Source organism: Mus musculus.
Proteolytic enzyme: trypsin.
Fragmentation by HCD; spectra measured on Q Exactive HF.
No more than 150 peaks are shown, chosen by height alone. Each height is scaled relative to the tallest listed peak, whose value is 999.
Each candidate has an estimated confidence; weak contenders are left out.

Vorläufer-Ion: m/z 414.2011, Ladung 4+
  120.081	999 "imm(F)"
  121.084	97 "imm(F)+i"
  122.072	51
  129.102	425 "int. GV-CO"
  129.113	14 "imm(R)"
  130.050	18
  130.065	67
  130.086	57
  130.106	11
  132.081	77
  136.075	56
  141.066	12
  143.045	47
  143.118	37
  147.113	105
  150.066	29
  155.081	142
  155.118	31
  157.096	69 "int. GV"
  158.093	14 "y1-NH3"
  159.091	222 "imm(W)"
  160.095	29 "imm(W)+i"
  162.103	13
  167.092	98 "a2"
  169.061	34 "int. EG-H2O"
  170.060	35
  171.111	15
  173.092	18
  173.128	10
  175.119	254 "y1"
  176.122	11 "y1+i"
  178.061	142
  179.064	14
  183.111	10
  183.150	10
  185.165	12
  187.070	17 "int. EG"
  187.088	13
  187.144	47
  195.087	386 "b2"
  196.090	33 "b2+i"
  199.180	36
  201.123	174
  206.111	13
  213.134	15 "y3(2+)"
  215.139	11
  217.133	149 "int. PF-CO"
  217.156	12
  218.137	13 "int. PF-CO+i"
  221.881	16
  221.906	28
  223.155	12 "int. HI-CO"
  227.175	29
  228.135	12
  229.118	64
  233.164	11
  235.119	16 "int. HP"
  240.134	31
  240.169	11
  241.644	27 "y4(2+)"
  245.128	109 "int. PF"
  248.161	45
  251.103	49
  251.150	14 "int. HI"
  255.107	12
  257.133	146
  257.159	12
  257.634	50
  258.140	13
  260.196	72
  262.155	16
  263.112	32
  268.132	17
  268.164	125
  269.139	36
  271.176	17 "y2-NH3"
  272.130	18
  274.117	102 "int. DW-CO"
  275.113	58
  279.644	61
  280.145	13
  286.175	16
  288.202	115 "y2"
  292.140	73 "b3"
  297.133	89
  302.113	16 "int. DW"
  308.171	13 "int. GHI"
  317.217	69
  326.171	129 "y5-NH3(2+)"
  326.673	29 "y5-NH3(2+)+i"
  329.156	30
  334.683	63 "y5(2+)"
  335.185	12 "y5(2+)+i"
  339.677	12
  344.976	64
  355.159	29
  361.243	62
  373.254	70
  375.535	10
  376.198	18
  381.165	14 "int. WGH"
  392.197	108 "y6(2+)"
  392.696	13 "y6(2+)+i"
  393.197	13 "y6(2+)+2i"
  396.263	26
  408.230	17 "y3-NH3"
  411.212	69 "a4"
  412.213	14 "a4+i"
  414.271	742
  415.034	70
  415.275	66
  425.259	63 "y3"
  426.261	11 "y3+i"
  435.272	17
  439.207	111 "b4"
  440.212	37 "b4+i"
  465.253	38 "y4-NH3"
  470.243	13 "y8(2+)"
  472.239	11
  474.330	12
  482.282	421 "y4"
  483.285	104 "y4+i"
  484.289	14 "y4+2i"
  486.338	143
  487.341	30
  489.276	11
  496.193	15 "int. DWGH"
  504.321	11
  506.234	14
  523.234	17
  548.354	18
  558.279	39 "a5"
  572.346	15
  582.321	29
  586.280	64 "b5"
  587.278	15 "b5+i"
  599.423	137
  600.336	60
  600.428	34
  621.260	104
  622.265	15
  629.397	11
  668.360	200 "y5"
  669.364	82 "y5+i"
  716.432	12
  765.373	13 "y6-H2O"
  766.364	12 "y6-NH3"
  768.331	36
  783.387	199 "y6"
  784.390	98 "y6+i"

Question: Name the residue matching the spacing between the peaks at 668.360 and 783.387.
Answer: The peaks are 115.027 apart, matching aspartate (D) with residue mass 115.027.

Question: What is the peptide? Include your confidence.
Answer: {"GHPFFEGVDWGHIR": "very high"}
Likely co-fragmented peptide: DRFSDFLLTK (3+), giving 147.11 = y1 | 248.16 = y2 | 361.24 = y3 | 474.33 = y4 | 506.23 = b4 | 621.26 = b5 | 768.33 = b6